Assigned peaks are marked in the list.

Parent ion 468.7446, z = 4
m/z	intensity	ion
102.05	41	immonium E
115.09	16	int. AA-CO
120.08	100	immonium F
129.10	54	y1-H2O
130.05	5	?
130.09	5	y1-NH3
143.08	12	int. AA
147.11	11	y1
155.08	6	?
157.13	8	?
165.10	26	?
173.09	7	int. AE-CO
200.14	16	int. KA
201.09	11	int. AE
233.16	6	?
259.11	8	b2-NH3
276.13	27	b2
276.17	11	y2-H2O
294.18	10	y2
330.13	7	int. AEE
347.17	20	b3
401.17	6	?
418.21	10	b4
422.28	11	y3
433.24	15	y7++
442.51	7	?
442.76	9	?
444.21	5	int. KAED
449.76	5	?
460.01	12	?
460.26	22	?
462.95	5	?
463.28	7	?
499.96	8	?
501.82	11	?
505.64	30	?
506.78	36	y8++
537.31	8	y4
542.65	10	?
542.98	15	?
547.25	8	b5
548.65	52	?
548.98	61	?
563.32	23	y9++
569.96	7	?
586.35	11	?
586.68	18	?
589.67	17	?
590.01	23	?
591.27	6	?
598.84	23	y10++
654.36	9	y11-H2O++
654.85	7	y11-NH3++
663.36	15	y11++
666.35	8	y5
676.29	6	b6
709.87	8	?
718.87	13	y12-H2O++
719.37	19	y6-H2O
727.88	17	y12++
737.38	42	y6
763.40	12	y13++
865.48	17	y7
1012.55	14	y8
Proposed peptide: FQAAEEALFKAEDKFK
Probability correct: 0.99
Modifications: none; Theoretical neutral mass: 1870.9465 Da; Precursor error: +1.5 ppm; Explained intensity: 63%; Bonds covered: 14 of 15; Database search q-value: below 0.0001; From protein: Uncharacterized protein (Amuc_0126, B2ULS6); Precursor neutral mass: 1870.949 Da; Residues the ladder does not order: F1-Q2

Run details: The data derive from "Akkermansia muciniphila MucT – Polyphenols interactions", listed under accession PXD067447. Organism: Akkermansia muciniphila ATCC BAA-835. Sample conditions: strain: MucT (ATCC BAA-835); material: cells; medium: basal medium; treatment: vehicle control; time: 21 h. Proteins were cut into peptides with trypsin. The peptide ions were fragmented by HCD; the mass spectrometer was Orbitrap Exploris 480.